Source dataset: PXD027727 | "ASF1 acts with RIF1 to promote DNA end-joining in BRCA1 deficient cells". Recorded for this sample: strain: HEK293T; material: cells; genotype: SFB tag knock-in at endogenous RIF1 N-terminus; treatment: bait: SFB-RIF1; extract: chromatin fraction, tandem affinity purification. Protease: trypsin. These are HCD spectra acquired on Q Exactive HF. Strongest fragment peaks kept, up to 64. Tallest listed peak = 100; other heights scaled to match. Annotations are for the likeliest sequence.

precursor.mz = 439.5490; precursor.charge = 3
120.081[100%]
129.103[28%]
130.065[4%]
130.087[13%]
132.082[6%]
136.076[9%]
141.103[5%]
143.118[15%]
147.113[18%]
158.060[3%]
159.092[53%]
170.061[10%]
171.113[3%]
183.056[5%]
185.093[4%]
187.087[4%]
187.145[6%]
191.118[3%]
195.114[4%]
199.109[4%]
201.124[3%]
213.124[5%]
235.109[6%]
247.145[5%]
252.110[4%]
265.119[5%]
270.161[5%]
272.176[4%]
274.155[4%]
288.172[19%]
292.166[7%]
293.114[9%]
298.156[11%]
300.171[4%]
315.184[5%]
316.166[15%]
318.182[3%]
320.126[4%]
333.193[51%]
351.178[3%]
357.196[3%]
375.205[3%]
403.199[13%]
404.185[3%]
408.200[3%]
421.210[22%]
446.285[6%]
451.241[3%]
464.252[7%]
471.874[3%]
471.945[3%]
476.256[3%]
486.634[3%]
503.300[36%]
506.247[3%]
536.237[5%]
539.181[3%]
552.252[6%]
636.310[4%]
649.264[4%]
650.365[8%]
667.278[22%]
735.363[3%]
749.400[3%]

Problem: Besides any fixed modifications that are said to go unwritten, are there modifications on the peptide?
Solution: No.

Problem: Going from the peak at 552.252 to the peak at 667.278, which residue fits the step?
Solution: The observed gap, 115.026, agrees with the residue mass of aspartate (D), 115.027.

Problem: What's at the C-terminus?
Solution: Residue: lysine (K).

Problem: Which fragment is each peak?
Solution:
147.113  y1
333.193  y2
503.300  y4
650.365  y5
292.166  b2
421.210  b3
552.252  b4
667.278  b5
129.103  y1-H2O
130.087  y1-NH3
315.184  y2-H2O
316.166  y2-NH3
274.155  b2-H2O
403.199  b3-H2O
404.185  b3-NH3
649.264  b5-H2O
143.118  int GI-CO
171.113  int GI
265.119  int YE-CO
272.176  int IW-CO
293.114  int YE
300.171  int IW
318.182  int FGI
320.126  int DFG
357.196  int GIW
539.181  int YEMD
120.081  Imm-F
136.076  Imm-Y
159.092  Imm-W

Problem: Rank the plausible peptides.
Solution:
1) KYEMDFGIWK [confident, 99%]

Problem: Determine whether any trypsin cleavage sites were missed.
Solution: 1 missed: after K1.

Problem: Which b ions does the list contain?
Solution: b2, b3, b4 and b5.

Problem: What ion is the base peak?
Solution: m/z 120.081 is assigned as Imm-F, that is, the immonium ion of phenylalanine.